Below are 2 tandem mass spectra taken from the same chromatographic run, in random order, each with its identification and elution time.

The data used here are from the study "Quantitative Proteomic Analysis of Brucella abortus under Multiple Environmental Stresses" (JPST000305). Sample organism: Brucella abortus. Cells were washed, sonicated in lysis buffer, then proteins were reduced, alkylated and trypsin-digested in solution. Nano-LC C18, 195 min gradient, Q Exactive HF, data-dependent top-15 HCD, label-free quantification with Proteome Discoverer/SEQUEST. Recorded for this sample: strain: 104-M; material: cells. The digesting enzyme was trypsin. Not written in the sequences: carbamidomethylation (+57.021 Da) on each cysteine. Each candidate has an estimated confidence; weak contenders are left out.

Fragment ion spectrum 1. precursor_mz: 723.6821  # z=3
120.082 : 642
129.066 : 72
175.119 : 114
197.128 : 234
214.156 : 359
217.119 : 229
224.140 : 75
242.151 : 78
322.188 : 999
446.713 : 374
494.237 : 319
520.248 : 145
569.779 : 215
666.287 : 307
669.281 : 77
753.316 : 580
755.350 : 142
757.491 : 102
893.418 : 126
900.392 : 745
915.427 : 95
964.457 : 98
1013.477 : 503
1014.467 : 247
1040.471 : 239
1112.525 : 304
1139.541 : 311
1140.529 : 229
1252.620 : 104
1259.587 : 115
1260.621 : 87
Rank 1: QLTDTVDHFVIFSGDGDFR
Estimated probability: 99%
Explained peaks: y1+ (175.119), y2+ (322.188), y4+ (494.237), y6+ (666.287), y7+ (753.316), y8+ (900.392), y9+ (1013.477), y10+ (1112.525), y11+ (1259.587), y17++ (964.457), b2+ (242.151), b2-H2O+ (224.140), b7-H2O+ (755.350), b8-H2O++ (446.713), b9-NH3+ (1040.471), b9-H2O++ (520.248), b10-NH3+ (1139.541), b10-H2O++ (569.779), b11-NH3+ (1252.620), b17-H2O++ (915.427), a2+ (214.156), immonium F (120.082)
RT: 67.5 min

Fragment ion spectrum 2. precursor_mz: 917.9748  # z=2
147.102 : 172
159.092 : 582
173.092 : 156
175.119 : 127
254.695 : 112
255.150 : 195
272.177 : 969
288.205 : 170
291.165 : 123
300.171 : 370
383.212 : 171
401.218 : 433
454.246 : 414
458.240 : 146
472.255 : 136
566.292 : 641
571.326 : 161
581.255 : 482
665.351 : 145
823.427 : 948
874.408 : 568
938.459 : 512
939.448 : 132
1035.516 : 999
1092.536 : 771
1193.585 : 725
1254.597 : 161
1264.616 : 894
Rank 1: WITAVATGPN(+0.98)GTVGFASGK
Estimated probability: 98%
Explained peaks: y3+ (291.165), y6+ (566.292), y7+ (665.351), y9+ (823.427), y10+ (938.459), y11+ (1035.516), y12+ (1092.536), y13+ (1193.585), y14+ (1264.616), b2+ (300.171), b3+ (401.218), b4+ (472.255), b5+ (571.326), b3-H2O+ (383.212), b4-H2O+ (454.246), a2+ (272.177), internal-TA (173.092), immonium W (159.092)
RT: 56.8 min